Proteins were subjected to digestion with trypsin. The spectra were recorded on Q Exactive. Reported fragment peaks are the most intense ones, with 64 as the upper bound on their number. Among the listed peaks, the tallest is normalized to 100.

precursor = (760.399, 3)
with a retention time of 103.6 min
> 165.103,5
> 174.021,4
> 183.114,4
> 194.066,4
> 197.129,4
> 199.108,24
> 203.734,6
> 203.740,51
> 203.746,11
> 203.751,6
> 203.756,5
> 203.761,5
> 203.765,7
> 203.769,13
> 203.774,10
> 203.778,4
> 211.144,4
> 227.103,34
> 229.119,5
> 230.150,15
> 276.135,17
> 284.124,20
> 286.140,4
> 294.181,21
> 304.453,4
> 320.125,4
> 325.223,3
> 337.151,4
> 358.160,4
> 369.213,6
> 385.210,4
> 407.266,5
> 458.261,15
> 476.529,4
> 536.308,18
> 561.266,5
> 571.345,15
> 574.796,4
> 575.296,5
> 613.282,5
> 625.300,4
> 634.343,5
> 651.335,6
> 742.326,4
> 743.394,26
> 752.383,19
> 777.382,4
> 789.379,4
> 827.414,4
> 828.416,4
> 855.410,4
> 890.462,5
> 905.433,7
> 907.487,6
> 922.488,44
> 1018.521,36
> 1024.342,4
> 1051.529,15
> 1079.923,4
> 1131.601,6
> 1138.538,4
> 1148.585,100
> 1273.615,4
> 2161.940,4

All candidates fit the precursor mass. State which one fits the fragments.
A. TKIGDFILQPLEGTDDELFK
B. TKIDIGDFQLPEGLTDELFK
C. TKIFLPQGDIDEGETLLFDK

TKIDIGDFQLPEGLTDELFK, option B. Matched b and y ions: 5 for A, 16 for B and 3 for C.

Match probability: 99%
Labelled peaks: 199.11 = int PE-CO, 211.14 = int LP, 227.10 = int PE, 229.12 = int ID, 230.15 = b2, 276.14 = int FQ, 284.12 = int PEG, 286.14 = int DIG, 294.18 = y2, 320.13 = int GDF, 325.22 = b3-H2O, 358.16 = int DEL, 407.27 = y3, 458.26 = b4, 536.31 = y4, 571.35 = b5, 574.80 = y10(2+), 575.30 = y10(2+)+i, 613.28 = int PEGLTD, 651.34 = y5, 743.39 = b7, 752.38 = y6, 890.46 = b8, 922.49 = y8, 1018.52 = b9, 1051.53 = y9, 1131.60 = b10, 1148.59 = y10